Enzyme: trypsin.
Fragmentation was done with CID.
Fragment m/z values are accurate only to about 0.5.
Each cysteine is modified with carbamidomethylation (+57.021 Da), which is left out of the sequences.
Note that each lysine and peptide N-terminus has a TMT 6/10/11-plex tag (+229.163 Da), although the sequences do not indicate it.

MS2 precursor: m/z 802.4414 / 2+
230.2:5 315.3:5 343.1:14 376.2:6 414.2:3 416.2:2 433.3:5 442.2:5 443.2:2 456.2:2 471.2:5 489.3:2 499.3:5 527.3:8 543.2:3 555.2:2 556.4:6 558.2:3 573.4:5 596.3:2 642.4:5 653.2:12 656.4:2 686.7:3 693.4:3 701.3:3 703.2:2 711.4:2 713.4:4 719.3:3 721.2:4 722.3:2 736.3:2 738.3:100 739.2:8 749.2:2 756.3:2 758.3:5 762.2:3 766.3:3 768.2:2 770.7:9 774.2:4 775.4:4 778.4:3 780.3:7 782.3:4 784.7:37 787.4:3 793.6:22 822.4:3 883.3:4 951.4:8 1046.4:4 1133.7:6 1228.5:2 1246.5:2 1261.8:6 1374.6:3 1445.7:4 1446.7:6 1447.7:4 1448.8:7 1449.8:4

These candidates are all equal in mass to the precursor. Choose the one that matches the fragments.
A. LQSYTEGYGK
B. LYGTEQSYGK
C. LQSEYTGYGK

A fits best. Matched b and y fragment ions: 17 for A, 8 for B and 12 for C.

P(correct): 99%
Peak annotations: 315.3 -> a1 | 343.1 -> b1 | 376.2 -> y1 | 416.2 -> y2-17 | 433.3 -> y2 | 442.2 -> y6^2 | 471.2 -> b2 | 558.2 -> b3 | 596.3 -> y3 | 653.2 -> y4 | 693.4 -> a4 | 703.2 -> b4-18 | 721.2 -> b4 | 722.3 -> b4 M+1 | 782.3 -> y5 | 793.6 -> parent-18^2 | 822.4 -> b5 | 883.3 -> y6 | 951.4 -> b6 | 1046.4 -> y7 | 1133.7 -> y8 | 1228.5 -> b9